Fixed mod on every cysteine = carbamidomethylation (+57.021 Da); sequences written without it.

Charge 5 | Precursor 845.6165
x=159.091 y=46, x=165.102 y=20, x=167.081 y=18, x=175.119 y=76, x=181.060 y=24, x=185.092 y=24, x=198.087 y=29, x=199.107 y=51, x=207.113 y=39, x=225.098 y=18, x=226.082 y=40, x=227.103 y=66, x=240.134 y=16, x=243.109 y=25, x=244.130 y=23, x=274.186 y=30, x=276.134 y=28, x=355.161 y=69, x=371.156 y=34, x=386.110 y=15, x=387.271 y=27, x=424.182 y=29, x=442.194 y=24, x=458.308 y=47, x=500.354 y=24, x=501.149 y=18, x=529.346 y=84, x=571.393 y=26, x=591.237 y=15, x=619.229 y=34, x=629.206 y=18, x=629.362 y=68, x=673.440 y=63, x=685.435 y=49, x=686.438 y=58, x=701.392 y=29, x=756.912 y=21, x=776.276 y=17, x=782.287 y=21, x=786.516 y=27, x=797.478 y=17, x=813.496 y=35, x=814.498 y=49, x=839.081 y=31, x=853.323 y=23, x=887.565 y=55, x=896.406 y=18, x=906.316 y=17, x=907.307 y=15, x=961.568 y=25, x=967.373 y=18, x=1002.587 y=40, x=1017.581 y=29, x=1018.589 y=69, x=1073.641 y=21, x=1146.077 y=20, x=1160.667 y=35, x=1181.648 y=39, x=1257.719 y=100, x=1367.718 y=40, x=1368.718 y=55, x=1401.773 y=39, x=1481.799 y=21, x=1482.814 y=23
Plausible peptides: no peptide assigned
Precursor neutral mass: 4223.046 Da

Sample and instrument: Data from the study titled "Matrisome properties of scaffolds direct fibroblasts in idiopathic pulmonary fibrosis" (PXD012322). The sample analysed here came from Homo sapiens. The sample: clinical group: healthy. Enzyme used for proteolysis: trypsin. The peptide ions were fragmented by HCD; the mass spectrometer was Q Exactive.